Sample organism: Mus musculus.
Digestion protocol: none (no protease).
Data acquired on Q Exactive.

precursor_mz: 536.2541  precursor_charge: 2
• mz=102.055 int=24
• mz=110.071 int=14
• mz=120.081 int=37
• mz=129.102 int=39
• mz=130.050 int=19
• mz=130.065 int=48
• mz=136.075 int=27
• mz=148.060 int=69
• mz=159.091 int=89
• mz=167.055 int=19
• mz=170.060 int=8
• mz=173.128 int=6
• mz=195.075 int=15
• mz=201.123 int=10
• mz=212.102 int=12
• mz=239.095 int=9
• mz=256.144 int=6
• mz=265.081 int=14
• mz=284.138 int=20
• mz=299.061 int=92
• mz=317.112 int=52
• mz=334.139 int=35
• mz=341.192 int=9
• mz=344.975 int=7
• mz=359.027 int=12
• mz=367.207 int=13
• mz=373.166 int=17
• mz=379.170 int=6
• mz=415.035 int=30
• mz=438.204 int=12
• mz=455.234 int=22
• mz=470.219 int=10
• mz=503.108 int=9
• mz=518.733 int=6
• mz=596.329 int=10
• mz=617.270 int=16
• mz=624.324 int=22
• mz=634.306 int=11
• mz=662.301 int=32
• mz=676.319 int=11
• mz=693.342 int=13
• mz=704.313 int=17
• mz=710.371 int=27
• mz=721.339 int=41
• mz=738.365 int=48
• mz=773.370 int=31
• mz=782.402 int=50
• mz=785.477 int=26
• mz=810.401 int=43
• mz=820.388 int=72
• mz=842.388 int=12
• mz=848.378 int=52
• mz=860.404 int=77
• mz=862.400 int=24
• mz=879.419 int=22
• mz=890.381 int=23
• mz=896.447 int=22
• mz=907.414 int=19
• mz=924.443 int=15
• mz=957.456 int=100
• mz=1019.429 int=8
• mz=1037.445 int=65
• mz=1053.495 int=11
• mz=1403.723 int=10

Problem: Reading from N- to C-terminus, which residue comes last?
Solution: The residue is glutamate (E).

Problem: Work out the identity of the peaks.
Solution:
imm. E: 102.055
y1-H2O: 130.050
y1: 148.060
imm. W: 159.091
b2-NH3: 195.075
b2: 212.102
y2: 334.139
internal-PSR: 341.192
b4-NH3: 438.204
b4: 455.234
internal-PWW: 470.219
y4: 617.270
internal-PSRPW: 624.324
a6: 710.371
b6-NH3: 721.339
b6: 738.365
y5: 773.370
internal-PSRPWW: 810.401
y6-H2O: 842.388
y6: 860.404
a7: 896.447
b7-NH3: 907.414
b7: 924.443
y7: 957.456

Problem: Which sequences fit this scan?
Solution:
1. NPSRPWWE (near certain)

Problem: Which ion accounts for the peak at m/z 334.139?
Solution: At m/z 334.139: y2, corresponding to the last 2 residues (WE), charge 1+.

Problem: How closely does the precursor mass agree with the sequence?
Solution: Calculated m/z: 536.2540; error: +0.3 ppm.